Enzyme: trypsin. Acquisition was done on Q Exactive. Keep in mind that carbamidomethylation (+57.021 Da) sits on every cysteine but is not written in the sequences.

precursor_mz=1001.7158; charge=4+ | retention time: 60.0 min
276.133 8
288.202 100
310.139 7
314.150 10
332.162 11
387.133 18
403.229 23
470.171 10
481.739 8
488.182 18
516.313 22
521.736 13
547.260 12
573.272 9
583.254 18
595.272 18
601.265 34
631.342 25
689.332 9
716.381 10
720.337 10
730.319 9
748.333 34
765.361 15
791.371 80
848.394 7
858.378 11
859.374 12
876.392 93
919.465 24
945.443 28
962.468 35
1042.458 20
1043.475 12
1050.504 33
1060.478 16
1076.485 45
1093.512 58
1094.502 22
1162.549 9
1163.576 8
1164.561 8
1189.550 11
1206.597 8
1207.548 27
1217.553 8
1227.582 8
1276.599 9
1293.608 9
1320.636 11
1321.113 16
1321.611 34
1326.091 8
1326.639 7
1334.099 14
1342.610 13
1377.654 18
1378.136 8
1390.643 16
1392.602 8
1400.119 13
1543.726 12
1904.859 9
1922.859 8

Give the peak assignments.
[(288.202, "y2"), (403.229, "y3"), (516.313, "y4"), (631.342, "y5"), (791.371, "y6"), (962.468, "y7"), (481.739, "y7++"), (1093.512, "y8"), (547.260, "y8++"), (1206.597, "y9"), (1342.610, "y23++"), (387.133, "b3"), (488.182, "b4"), (601.265, "b5"), (748.333, "b6"), (876.392, "b7"), (1060.478, "b9"), (1207.548, "b10"), (1320.636, "b11"), (1377.654, "b12"), (1217.553, "b22++"), (945.443, "y7-NH3"), (1076.485, "y8-NH3"), (1276.599, "y10-NH3"), (1390.643, "y11-NH3"), (1334.099, "y23-NH3++"), (470.171, "b4-H2O"), (583.254, "b5-H2O"), (730.319, "b6-H2O"), (858.378, "b7-H2O"), (1042.458, "b9-H2O"), (573.272, "a5"), (720.337, "a6"), (848.394, "a7"), (276.133, "int FQ"), (314.150, "int PSF-H2O"), (332.162, "int PSF")]

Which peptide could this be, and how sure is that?
CPETLFQPSFIGMESAGIHETTYNSIMK[+43.0058]CDIDIR
Confidence in the match: very likely, 90%

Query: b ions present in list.
b3, b4, b5, b6, b7, b9, b10, b11, b12 and b22.